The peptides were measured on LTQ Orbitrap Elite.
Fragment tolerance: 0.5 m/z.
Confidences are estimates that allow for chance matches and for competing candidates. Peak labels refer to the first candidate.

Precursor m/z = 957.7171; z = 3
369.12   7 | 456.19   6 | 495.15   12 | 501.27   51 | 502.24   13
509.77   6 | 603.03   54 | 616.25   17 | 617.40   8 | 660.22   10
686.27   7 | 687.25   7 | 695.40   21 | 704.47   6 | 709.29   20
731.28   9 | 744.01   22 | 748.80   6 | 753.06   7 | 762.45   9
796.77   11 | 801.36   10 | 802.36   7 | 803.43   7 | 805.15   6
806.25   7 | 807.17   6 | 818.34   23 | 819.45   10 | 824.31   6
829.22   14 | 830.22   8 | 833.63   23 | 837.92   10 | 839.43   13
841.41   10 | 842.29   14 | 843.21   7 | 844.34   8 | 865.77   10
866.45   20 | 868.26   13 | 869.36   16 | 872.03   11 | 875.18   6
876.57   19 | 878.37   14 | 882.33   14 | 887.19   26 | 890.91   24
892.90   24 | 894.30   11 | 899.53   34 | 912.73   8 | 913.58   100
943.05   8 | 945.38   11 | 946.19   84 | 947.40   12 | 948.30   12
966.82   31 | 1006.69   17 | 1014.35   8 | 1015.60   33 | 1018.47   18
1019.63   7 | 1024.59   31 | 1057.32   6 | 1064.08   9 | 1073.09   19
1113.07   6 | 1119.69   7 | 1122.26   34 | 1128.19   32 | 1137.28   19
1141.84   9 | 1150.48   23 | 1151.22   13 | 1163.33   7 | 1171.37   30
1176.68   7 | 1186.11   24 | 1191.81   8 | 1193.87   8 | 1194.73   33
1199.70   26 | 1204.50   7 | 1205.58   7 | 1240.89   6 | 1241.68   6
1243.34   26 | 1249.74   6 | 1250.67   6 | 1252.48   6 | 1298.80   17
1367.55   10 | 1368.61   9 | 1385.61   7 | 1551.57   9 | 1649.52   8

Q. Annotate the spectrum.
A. 501.27 (y4); 616.25 (y5); 731.28 (y6); 818.34 (y7); 1018.47 (y9); 509.77 (y9^2); 1204.50 (y11); 603.03 (y11^2); 744.01 (y13^2); 887.19 (y16^2); 1015.60 (y18^2); 1073.09 (y19^2); 1171.37 (y21^2); 1199.70 (y22^2); 1243.34 (y23^2); 829.22 (y23^3); 872.03 (y24^3); 842.29 (b8); 1385.61 (b13); 1128.19 (b21^2); 1186.11 (b22^2); 837.92 (y16-98^2); 966.82 (y18-98^2); 1064.08 (y19-18^2); 1150.48 (y22-98^2); 369.12 (b3-18); 456.19 (b4-18); 709.29 (b7-18); 824.31 (b8-18); 1252.48 (b12-18); 1367.55 (b13-18); 1649.52 (b15-18); 1137.28 (b22-98^2); 801.36 (y14^2 or y7-17); 1122.26 (y20^2 or y21-98^2); 502.24 (y4+i); 617.40 (y5+i); 819.45 (y7+i); 843.21 (b8+i); 1019.63 (y9+i); 1205.58 (y11+i); 1368.61 (b13-18+i)

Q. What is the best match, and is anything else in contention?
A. EEQSGPVDEKGNDS[+79.9663]DGEAESDDPEKK
Est. probability: 0.99
Not ruled out: none found

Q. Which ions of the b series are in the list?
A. b8, b13, b21 and b22.

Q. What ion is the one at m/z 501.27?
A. That peak, m/z 501.27, is y4: the last 4 residues (PEKK), charge 1+.

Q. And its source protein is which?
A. Vacuolar protein sorting-associated protein 4B (Vps4b, P46467), residues 89 to 114.

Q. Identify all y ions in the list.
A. y4, y5, y6, y7, y9, y11, y13, y16, y18, y19, y21, y22, y23 and y24.